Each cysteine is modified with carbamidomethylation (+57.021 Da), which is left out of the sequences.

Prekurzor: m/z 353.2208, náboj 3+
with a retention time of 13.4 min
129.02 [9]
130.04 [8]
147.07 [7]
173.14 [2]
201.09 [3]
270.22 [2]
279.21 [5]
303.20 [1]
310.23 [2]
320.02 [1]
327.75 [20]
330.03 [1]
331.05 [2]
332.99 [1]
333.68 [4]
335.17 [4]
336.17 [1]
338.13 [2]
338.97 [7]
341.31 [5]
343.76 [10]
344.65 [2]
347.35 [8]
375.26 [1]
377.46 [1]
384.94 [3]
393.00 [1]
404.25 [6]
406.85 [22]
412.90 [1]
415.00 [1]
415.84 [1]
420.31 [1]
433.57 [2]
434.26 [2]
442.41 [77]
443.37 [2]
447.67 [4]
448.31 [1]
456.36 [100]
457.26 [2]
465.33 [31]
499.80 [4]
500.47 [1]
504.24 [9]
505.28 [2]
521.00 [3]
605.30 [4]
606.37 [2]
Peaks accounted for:
y1+	147.07
y4+	404.25
b5++	327.75
b7++	406.85
b8++	456.36
y8-H2O++	442.41
a1+ or y1-H2O+	129.02
Candidates, best first:
1) RLLRDTGVK (confidence 99%)
Modified residues: none
Elemental formula: C45H84N16O13
Calculated mass: 1056.6404 Da
Matched intensity: 61%
Backbone bonds with an ion: 3 of 8
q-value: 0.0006
Order taken from the database: R1-D5, T6-G7

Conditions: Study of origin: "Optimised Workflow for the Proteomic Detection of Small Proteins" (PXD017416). The biological material was derived from Bacillus subtilis subsp. subtilis str. 168. Sample details: strain: 168 trp+; material: cells; extract: Lys-C digest; method: LTQ Orbitrap Elite, CID. Spectra were acquired by CID fragmentation. The fragment scans are low resolution (about ±0.5 m/z).